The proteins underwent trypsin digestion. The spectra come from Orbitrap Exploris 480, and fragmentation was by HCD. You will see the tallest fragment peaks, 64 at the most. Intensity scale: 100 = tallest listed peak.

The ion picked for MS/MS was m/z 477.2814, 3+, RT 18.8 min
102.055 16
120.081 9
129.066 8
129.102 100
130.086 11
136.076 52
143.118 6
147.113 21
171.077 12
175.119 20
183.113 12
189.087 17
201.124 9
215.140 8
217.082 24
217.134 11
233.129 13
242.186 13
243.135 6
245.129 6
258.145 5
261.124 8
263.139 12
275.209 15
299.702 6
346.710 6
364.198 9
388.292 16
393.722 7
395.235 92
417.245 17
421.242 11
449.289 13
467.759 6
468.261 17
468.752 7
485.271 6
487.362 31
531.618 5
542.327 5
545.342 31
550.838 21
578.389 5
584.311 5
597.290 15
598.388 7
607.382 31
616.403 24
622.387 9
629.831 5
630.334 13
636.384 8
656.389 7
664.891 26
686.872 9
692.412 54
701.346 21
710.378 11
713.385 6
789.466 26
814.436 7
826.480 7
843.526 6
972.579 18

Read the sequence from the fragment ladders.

Taking the precursor at m/z 477.2814 with its charge of 3+, we get a neutral mass of 1428.822 Da.

We read the y series from the C-terminus, starting from water plus a proton (19.018):
y1 147.113: +128.095 = K
y2 275.209: +128.096 = K
y3 388.292: +113.083 = L/I
y4 487.362: +99.070 = V
y5 616.403: +129.041 = E
y7 843.526: +227.123 = maybe A + R, or L/I + N, or Q + V; order not shown
y8 972.579: +129.053 = E
The gap from the last y ion to the whole peptide (MH+) is 457.25, which corresponds to an unresolved gap

b ions: N-terminus first, starting mass one proton (1.007):
b2 217.082: +216.075 = maybe C + L/I, or D + T, or E + S; order not shown
b ion 701.346: +484.264 = an unresolved gap
b ion 814.436: +113.090 = L/I

Across the two ladders, b 217.082 to the complement of y 972.579: 241.18 = maybe K + L/I; order not shown
Across the two ladders, b 701.346 to the complement of y 843.526: 114.04 = N

Reading, N- to C-terminus: <gap 216.075><gap 241.18>ENLEVLKK (unresolved stretches are given as masses). Read L as L or I.

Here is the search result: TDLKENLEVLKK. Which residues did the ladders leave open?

216.075 = TD (calculated 216.075)
241.18 = LK (calculated 241.179)
Total: 1428.819 Da calculated, 1428.822 Da from the precursor.

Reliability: 0.99
Explained peaks:
immonium E	102.055
y1-H2O	129.102
y1-NH3	130.086
y1	147.113
a2	189.087
b2	217.082
y2	275.209
y5-H2O++	299.702
y3	388.292
internal-LKEN	485.271
y4	487.362
y9-NH3++	542.327
y9++	550.838
y5-H2O	598.388
y10++	607.382
y5	616.403
y11-NH3++	656.389
y11++	664.891
b6	701.346
b7	814.436
y7	843.526
y8	972.579